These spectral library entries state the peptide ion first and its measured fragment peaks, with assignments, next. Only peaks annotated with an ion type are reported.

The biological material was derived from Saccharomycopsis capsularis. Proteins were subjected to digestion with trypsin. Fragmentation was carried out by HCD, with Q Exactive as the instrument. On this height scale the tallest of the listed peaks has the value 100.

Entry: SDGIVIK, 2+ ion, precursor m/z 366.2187
129.102 65 y1-H2O
130.086 53 y1-NH3
147.112 100 y1
175.071 64 a2
185.055 6 b2-H2O
203.066 48 b2
242.077 8 b3-H2O
242.186 13 y2-H2O
260.088 20 b3
260.196 71 y2
270.180 78 int. GIV
286.138 28 int. DGI
345.177 6 a4
355.161 6 b4-H2O
359.264 29 y3
373.173 6 b4
383.264 5 int. GIVI
385.206 15 int. DGIV
529.370 49 y5
626.380 5 y6-H2O
644.396 16 y6
Match confidence: confident

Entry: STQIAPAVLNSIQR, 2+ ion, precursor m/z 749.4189
101.071 50 imm Q
171.075 30 b2-H2O
175.118 8 y1
189.086 8 b2
268.165 8 int. PAV
299.134 33 b3-H2O
313.184 5 int. QIA
317.144 27 b3
402.234 5 a4
430.229 14 b4
483.253 5 b5-H2O
501.262 6 b5
617.333 6 y5
730.417 12 y6
829.491 5 y7
900.517 6 y8
997.572 100 y9
1068.609 30 y10
Match confidence: confident

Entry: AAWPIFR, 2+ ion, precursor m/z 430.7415
112.087 1 imm R-NH3
115.086 13 a2
120.080 7 imm F
143.081 7 b2
158.092 3 y1-NH3
159.091 100 imm W
175.118 13 y1
183.148 6 int. PI-CO
211.143 7 int. PI
230.128 1 int. AW-CO
258.123 3 int. AW
266.665 9 y4²⁺
305.160 6 y2-NH3
322.186 7 y2
351.191 3 y5-NH3²⁺
358.211 1 int. PIF
435.269 5 y3
515.297 6 y4-NH3
532.322 66 y4
701.372 1 y5-NH3
718.401 6 y5
Match confidence: confident

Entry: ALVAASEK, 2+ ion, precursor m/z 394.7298
102.055 3 imm E
115.087 5 int. AA-CO
129.102 44 y1-H2O
130.086 16 y1-NH3
143.081 3 int. AA
143.118 6 int. VA-CO
147.112 22 y1
157.133 100 a2
159.076 3 int. AS
171.112 13 int. VA
185.128 45 b2
189.086 6 int. SE-CO
199.072 3 int. SE-H2O
217.081 6 int. SE
242.149 6 int. VAA
258.143 11 y2-H2O
276.154 10 y2
345.174 3 y3-H2O
363.186 19 y3
416.214 3 y4-H2O
434.223 18 y4
505.259 37 y5
586.317 5 y6-H2O
604.328 41 y6
Match confidence: confident